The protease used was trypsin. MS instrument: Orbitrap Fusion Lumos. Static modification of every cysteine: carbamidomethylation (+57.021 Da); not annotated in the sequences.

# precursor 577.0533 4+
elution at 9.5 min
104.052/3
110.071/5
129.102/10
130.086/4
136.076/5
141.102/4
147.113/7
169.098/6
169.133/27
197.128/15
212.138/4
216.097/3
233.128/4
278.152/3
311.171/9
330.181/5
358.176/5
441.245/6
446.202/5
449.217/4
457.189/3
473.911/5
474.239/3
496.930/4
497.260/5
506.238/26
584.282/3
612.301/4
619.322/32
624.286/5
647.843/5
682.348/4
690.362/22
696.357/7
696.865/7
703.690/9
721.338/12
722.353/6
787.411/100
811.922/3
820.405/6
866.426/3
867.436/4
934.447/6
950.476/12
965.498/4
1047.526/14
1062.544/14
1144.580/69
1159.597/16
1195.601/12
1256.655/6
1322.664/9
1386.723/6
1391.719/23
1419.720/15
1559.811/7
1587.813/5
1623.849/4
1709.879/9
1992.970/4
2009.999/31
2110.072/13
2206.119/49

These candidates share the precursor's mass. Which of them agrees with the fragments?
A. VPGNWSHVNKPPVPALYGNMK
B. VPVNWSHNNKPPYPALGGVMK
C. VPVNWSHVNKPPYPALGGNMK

C. Matched b and y ions per candidate: 6 for A, 10 for B and 18 for C.

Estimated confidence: 99%
Peak annotations: 147.113: y1, 278.152: y2, 449.217: y4, 506.238: y5, 619.322: y6, 690.362: y7, 787.411: y8, 950.476: y9, 1047.526: y10, 1144.580: y11, 1386.723: y13, 811.922: y15++, 1709.879: y16, 2009.999: y18, 703.690: y19+++, 2206.119: y20, 197.128: b2, 820.405: b7, 129.102: y1-H2O, 130.086: y1-NH3, 1992.970: y18-NH3, 169.133: a2, 141.102: int(PA-CO), 169.098: int(PA), 311.171: int(PVN), 358.176: int(PPY), 584.282: int(PVNWS), 721.338: int(PVNWSH), 104.052: M immonium, 110.071: H immonium, 136.076: Y immonium